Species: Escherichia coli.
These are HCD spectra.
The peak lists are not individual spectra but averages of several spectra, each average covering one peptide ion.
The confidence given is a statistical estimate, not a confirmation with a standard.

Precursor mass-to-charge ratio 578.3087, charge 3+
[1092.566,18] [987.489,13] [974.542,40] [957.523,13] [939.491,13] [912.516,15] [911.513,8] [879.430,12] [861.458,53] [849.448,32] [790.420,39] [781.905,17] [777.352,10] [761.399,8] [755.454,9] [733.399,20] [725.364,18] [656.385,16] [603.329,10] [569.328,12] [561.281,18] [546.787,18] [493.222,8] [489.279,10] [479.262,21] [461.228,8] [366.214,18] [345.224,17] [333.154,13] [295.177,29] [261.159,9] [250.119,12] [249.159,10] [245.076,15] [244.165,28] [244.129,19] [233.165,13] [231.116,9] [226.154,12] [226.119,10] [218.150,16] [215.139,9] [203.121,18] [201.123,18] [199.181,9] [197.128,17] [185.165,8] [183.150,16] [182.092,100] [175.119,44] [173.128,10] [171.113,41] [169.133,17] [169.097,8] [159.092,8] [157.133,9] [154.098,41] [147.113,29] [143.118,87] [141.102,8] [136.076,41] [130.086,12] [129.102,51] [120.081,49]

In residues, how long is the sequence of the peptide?
It has 17 residues.

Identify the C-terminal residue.
Lysine (K).

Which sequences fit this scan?
AVLDELN[Deamidated]KGGDFAALAK - secure

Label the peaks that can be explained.
imm. F (120.081), y1-H2O (129.102), y1-NH3 (130.086), a2 (143.118), y1 (147.113), b2 (171.113), y2-NH3 (201.123), y2 (218.150), y10++ (489.279), y11++ (546.787), y12++ (603.329), y14++ (725.364), y15++ (781.905), y9 (849.448), y11 (1092.566)

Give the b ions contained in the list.
b2.

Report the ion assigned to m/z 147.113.
The peak at m/z 147.113 comes from y1, that is, the last residue (K), charge 1+.

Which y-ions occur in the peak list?
y1, y2, y9, y10, y11, y12, y14 and y15.